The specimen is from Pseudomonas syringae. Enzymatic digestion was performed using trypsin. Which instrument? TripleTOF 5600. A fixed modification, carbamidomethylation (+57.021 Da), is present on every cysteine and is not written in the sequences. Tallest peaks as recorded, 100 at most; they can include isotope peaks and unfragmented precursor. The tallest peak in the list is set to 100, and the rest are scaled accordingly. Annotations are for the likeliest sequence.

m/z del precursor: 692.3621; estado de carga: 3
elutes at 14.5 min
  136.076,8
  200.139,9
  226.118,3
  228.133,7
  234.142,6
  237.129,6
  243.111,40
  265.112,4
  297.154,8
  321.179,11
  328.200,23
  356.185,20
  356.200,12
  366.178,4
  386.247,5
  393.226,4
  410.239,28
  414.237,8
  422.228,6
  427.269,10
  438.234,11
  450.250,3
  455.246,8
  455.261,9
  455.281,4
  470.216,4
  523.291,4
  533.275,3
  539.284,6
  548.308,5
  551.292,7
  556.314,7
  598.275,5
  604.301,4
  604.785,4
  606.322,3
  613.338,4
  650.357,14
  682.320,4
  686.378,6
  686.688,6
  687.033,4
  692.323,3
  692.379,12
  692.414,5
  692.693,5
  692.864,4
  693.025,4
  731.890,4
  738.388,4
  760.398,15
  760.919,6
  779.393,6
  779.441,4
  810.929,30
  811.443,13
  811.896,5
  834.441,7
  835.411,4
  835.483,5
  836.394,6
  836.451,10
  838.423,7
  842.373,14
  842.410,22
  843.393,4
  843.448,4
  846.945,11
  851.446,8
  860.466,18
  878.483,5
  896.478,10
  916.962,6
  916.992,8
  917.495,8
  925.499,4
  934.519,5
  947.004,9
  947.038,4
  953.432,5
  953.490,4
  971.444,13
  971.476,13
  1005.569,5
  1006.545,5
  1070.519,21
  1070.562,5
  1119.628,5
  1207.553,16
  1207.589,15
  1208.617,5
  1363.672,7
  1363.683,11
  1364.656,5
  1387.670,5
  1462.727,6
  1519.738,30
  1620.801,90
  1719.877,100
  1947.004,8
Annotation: 234.142 -> y2 | 321.179 -> y3 | 598.275 -> y6 | 842.410 -> y8 | 971.444 -> y9 | 1070.519 -> y10 | 1207.589 -> y11 | 604.301 -> y11²⁺ | 1363.672 -> y13 | 1462.727 -> y14 | 1519.738 -> y15 | 760.398 -> y15²⁺ | 1620.801 -> y16 | 1719.877 -> y17 | 916.992 -> y18²⁺ | 1947.004 -> y19 | 243.111 -> b3 | 356.200 -> b4 | 455.261 -> b5 | 556.314 -> b6 | 613.338 -> b7 | 1005.569 -> b11 | 953.432 -> y9-H2O | 438.234 -> b5-NH3 | 539.284 -> b6-NH3 | 851.446 -> b10-NH3 | 328.200 -> a4 | 427.269 -> a5 | 686.688 -> precursor-NH3³⁺ | 200.139 -> NL-CO internal | 228.133 -> NL internal | 366.178 -> HVE internal | 393.226 -> VGVH internal | 136.076 -> immonium Y | 917.495 -> y18²⁺ 13C
Sequence: GANLVTGVGVHVEPFGGYSSK 0.99
Mods: none; Matched intensity: 53%; Backbone bonds with an ion: 14 of 20; Protein match: MetQ/NlpA family ABC transporter substrate-binding protein (YA0595_08420, A0AAW4DX34); Protein positions: 91-111; Taxon: Pseudomonas syringae; Residues whose order the peaks leave open: G1-A2, G9-V10, P14-F15, G16-Y18, S20-K21